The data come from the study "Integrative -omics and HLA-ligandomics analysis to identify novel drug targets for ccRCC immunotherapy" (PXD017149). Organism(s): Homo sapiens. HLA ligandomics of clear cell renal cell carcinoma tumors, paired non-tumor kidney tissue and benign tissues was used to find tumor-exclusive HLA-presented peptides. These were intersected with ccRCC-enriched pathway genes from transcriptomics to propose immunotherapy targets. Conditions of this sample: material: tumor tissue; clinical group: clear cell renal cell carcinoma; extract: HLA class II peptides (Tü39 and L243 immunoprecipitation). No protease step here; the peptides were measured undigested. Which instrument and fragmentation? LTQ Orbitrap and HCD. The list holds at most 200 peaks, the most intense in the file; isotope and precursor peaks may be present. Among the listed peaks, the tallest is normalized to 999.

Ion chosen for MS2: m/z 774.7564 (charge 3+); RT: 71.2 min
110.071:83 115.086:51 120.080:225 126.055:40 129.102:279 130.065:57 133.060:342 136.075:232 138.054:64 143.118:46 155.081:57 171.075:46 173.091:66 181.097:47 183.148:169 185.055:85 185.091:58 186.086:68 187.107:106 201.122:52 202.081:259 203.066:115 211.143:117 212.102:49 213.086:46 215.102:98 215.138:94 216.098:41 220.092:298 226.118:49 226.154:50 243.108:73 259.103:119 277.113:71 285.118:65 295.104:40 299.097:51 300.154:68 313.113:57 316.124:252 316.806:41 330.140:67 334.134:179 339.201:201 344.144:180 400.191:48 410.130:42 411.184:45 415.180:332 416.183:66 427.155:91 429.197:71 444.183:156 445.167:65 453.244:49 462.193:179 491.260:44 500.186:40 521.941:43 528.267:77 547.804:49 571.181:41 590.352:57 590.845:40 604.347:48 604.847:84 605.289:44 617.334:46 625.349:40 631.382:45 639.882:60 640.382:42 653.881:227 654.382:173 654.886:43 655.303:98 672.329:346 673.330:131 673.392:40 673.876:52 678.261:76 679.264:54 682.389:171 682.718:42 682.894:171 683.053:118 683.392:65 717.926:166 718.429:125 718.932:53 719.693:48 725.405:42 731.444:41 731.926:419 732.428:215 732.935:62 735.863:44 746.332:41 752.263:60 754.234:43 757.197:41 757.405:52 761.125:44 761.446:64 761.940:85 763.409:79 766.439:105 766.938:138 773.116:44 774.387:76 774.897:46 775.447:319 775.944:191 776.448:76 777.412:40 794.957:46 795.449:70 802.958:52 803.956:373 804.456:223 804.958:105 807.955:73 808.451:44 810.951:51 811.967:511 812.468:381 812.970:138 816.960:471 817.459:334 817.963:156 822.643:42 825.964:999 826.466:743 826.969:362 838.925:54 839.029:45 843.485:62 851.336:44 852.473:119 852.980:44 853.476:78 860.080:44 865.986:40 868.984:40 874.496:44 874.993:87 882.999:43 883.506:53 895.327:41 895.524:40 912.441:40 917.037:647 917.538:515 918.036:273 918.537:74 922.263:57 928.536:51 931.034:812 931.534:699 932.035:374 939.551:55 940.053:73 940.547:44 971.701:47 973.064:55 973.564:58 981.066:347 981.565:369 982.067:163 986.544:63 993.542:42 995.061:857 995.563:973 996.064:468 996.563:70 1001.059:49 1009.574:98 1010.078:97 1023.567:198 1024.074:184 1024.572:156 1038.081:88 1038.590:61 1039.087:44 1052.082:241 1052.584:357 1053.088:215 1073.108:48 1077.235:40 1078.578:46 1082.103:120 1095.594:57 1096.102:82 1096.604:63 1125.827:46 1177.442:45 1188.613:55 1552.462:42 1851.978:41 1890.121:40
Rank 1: AGRDLSRLPQLVGVSTPLQGGSN [very high, 99%]
Chemical formula: C98H168N32O33; Calculated monoisotopic mass: 2321.2452 Da; Intensity explained: 55%; From protein: Beta-1,4-galactosyltransferase 1 (B4GALT1, P15291); Location: 43-65
Fragment ions: y_1 at 133.060 | int LP-CO at 183.148 | int QG at 186.086 | int VS at 187.107 | int LS at 201.122 | y_2-H2O at 202.081 | y_2-NH3 at 203.066 | int LP at 211.143 | y_2 at 220.092 | int PQ at 226.118 | int QGG at 243.108 | y_3-H2O at 259.103 | y_3 at 277.113 | y_4-H2O at 316.124 | int QGGS at 330.140 | y_4 at 334.134 | int LPQ at 339.201 | b_4 at 400.191 | y_5-H2O at 444.183 | y_5-NH3 at 445.167 | int PLQGG at 453.244 | y_5 at 462.193 | b_10^2 at 547.804 | b_11^2 at 604.347 | b_12^2 at 653.881 | b_12^2 iso1 at 654.382 | b_12^2 iso2 at 654.886 | y_7-NH3 at 655.303 | y_7 at 672.329 | y_7 iso1 at 673.330 | b_13-H2O^2 at 673.392 | b_13-NH3^2 at 673.876 | b_13^2 at 682.389 | b_13^2 iso1 at 682.894 | b_13^2 iso2 at 683.392 | b_14^2 at 731.926 | b_14^2 iso1 at 732.428 | b_14^2 iso2 at 732.935 | b_15-H2O^2 at 766.439 | b_15-H2O^2 iso1 at 766.938 | b_16-H2O^2 at 816.960 | b_16-H2O^2 iso1 at 817.459 | b_16-H2O^2 iso2 at 817.963 | b_16^2 at 825.964 | b_16^2 iso1 at 826.466 | b_16^2 iso2 at 826.969 | b_8-NH3 at 852.473 | b_8-NH3 iso1 at 853.476 | b_17-NH3^2 at 865.986 | b_17^2 at 874.496 | b_17^2 iso1 at 874.993 | b_18^2 at 931.034 | b_18^2 iso1 at 931.534 | b_18^2 iso2 at 932.035 | b_19-NH3^2 at 986.544 | b_19^2 at 995.061 | b_19^2 iso1 at 995.563 | b_19^2 iso2 at 996.064 | b_19^2 iso3 at 996.563 | b_20^2 at 1023.567 | b_20^2 iso1 at 1024.074 | b_20^2 iso2 at 1024.572 | b_21^2 at 1052.082 | b_21^2 iso1 at 1052.584 | b_21^2 iso2 at 1053.088 | b_22^2 at 1095.594 | b_22^2 iso1 at 1096.102 | b_22^2 iso2 at 1096.604